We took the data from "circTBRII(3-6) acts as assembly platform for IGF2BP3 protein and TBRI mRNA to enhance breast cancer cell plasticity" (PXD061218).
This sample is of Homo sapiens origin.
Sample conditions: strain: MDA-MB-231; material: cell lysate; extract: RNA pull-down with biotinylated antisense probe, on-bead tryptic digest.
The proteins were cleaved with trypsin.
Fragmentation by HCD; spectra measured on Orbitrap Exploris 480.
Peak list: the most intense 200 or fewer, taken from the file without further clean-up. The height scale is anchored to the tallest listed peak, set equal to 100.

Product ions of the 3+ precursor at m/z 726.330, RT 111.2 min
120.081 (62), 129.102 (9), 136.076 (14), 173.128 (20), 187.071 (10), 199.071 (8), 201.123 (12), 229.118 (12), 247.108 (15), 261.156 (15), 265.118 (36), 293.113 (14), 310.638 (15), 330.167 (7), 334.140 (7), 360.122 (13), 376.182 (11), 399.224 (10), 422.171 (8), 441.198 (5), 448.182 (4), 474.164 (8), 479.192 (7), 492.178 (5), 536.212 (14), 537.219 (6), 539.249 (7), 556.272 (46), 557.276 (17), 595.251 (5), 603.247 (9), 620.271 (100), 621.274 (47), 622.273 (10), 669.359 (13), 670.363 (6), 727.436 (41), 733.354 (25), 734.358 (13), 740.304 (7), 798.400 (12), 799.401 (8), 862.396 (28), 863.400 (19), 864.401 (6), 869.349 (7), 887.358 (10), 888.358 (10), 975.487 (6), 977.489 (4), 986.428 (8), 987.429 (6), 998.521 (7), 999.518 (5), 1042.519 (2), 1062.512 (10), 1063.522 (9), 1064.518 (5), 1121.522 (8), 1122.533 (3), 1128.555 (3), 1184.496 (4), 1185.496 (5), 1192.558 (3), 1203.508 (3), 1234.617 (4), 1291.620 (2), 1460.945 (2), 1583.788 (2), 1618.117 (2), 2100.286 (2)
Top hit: EYFGGFGEVESIELPM(ox)DNK (99%)
Theoretical neutral mass: 2175.9671 Da | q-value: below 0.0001 | Source protein: Heterogeneous nuclear ribonucleoprotein D0 (HNRNPD, Q14103) | Protein positions: 200-218 | Observed mass: 2175.968 Da | Order taken from the database: E1-Y2, F3-E8, P15-M16, N18-K19
Fragment ions:
261.156 → y2
376.182 → y3
620.271 → y5
310.638 → y5++
733.354 → y6
862.396 → y7
975.487 → y8
1062.512 → y9
293.113 → b2
887.358 → b8
986.428 → b9
129.102 → y1-H2O
556.272 → y5-CH4SO
603.247 → y5-NH3
669.359 → y6-CH4SO
798.400 → y7-CH4SO
998.521 → y9-CH4SO
422.171 → b3-H2O
479.192 → b4-H2O
536.212 → b5-H2O
740.304 → b7-H2O
869.349 → b8-H2O
1184.496 → b11-H2O
265.118 → a2
173.128 → internal SI-CO
187.071 → internal GE
201.123 → internal SI
229.118 → internal EV
330.167 → internal ESI
334.140 → internal FGE
360.122 → internal PM(ox)D
474.164 → internal PM(ox)DN
120.081 → imm(F)
136.076 → imm(Y)
537.219 → b5-H2O 13C
557.276 → y5-CH4SO 13C
621.274 → y5 13C
622.273 → y5 13C2
670.363 → y6-CH4SO 13C
734.358 → y6 13C
799.401 → y7-CH4SO 13C
863.400 → y7 13C
864.401 → y7 13C2
888.358 → b8 13C
987.429 → b9 13C
999.518 → y9-CH4SO 13C
1063.522 → y9 13C
1064.518 → y9 13C2
1185.496 → b11-H2O 13C